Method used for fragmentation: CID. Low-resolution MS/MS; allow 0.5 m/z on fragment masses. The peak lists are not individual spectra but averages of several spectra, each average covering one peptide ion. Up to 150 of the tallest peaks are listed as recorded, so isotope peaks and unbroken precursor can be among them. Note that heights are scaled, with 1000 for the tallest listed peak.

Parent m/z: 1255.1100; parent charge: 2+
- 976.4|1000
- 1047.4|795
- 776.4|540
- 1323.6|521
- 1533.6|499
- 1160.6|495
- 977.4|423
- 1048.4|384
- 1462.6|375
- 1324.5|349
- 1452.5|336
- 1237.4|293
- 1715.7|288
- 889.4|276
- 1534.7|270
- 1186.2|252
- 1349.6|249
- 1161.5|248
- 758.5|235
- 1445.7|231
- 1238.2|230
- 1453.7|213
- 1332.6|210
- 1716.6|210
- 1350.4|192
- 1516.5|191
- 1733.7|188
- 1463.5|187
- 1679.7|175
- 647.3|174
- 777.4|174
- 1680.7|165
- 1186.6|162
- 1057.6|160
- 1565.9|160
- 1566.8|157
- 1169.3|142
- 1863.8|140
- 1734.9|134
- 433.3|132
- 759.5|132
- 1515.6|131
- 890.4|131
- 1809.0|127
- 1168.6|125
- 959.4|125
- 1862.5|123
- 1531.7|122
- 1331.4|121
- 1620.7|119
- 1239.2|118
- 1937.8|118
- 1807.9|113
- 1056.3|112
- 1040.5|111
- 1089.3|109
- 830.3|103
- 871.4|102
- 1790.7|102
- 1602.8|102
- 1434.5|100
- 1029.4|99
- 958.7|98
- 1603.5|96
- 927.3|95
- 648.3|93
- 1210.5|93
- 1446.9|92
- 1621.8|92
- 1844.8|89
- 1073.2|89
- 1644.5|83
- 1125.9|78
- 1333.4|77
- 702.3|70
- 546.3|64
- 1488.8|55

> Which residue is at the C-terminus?
Residue: lysine (K).

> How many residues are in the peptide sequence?
Length: 22 residues.

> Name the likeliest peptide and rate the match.
LADC[Carbamidomethyl]IEQNLEYLASIETLDNGK
Estimated confidence: 99%

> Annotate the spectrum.
y4 433.3, y5 546.3, y6 647.3, y6 M+1 648.3, b6 702.3, y7 776.4, y7 M+1 777.4, b7 830.3, y8-H2O 871.4, y8 889.4, y8 M+1 890.4, b8-NH3 927.3, y9-NH3 959.4, y9 976.4, y9 M+1 977.4, a9 or y10-H2O 1029.4, b9-NH3 1040.5, y10 1047.4, y10 M+1 1048.4, b9 1057.6, y11 1160.6, y11 M+1 1161.5, b10-H2O 1168.6, b10-NH3 1169.3, b10 1186.6, y12 1323.6, y12 M+1 1324.5, b11-H2O 1331.4, b11-NH3 1332.6, b11-NH3 M+1 1333.4, b11 1349.6, b11 M+1 1350.4, b12-NH3 1445.7, y13 1452.5, y13 M+1 1453.7, b12 1462.6, b12 M+1 1463.5, b13-H2O 1515.6, b13-NH3 1516.5, b13 1533.6, b13 M+1 1534.7, y14 1565.9, y14 M+1 1566.8, b14-H2O 1602.8, b14-NH3 1603.5, b14 1620.7, b14 M+1 1621.8, y15 1679.7, y15 M+1 1680.7, b15-H2O 1715.7, b15-H2O M+1 1716.6, b15 1733.7, y16-NH3 1790.7, y16 1807.9, y16 M+1 1809.0, b16-H2O 1844.8

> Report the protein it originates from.
Putative aldehyde dehydrogenase-like protein C9E9.09c (SPAC9E9.09c, O14293), residues 94 to 115.